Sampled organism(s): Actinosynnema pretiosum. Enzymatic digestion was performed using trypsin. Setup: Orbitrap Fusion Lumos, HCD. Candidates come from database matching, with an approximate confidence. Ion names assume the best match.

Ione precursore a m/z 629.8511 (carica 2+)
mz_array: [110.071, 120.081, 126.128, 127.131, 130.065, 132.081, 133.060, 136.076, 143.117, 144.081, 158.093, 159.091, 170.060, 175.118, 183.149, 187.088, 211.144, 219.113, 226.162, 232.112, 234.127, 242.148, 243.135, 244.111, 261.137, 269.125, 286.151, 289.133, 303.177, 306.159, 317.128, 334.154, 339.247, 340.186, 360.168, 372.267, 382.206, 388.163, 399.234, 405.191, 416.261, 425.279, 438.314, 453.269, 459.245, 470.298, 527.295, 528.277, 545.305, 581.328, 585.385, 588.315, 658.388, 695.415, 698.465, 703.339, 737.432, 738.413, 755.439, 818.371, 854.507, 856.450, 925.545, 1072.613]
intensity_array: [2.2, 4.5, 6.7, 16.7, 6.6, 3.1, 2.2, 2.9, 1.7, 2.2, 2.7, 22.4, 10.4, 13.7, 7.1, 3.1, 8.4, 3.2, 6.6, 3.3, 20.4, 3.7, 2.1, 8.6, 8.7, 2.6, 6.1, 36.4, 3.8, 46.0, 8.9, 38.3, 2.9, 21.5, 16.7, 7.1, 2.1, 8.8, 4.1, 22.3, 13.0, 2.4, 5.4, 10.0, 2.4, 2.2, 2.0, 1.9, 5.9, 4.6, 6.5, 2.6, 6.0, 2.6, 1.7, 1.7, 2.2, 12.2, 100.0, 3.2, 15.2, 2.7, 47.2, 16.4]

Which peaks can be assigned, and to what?
175.118 -> y1; 303.177 -> y2; 416.261 -> y3; 545.305 -> y4; 658.388 -> y5; 755.439 -> y6; 854.507 -> y7; 925.545 -> y8; 1072.613 -> y9; 334.154 -> b2; 405.191 -> b3; 158.093 -> y1-17; 286.151 -> y2-17; 399.234 -> y3-17; 527.295 -> y4-18; 528.277 -> y4-17; 737.432 -> y6-18; 738.413 -> y6-17; 306.159 -> a2; 183.149 -> internal PL-28; 211.144 -> internal PL; 219.113 -> internal FA; 242.148 -> internal LQ; 243.135 -> internal LE; 340.186 -> internal PLE; 453.269 -> internal PLEL; 581.328 -> internal PLELQ; 120.081 -> imm. F; 159.091 -> imm. W

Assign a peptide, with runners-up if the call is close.
WFAVPLELQR, secure

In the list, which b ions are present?
b2 and b3.

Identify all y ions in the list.
y1, y2, y3, y4, y5, y6, y7, y8 and y9.